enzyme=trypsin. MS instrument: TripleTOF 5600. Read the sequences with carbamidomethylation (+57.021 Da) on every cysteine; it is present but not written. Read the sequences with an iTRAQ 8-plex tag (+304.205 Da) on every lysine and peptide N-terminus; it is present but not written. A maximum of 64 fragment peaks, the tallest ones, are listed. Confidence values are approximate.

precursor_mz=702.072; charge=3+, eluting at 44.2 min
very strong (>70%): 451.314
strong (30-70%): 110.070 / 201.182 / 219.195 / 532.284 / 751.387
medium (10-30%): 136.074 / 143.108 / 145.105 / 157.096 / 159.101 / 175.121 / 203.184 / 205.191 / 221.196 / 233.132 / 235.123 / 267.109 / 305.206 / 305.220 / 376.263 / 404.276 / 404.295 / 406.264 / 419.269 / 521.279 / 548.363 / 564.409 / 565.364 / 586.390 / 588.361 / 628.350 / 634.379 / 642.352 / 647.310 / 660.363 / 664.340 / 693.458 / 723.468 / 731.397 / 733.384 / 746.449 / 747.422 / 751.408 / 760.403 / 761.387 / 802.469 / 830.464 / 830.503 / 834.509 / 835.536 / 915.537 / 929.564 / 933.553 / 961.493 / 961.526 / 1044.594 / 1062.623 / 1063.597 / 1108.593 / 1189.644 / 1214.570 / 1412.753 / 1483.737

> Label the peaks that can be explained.
immonium H 110.070, b1 404.276, y1 451.314, y2 588.361, b4-H2O 733.384, b4 751.387, y4 802.469, y5 915.537, b6 961.526, y6 1044.594, b8 1189.644

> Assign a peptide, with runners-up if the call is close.
VMESPIVEIVDHK (0.99)

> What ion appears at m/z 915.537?
m/z 915.537 corresponds to y5, i.e. the last 5 residues (IVDHK), charge 1+.

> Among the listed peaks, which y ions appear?
y1, y2, y4, y5 and y6.

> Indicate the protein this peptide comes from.
RING-type domain-containing protein (SCAF11, A0ABI8AL76), residues 582 to 594.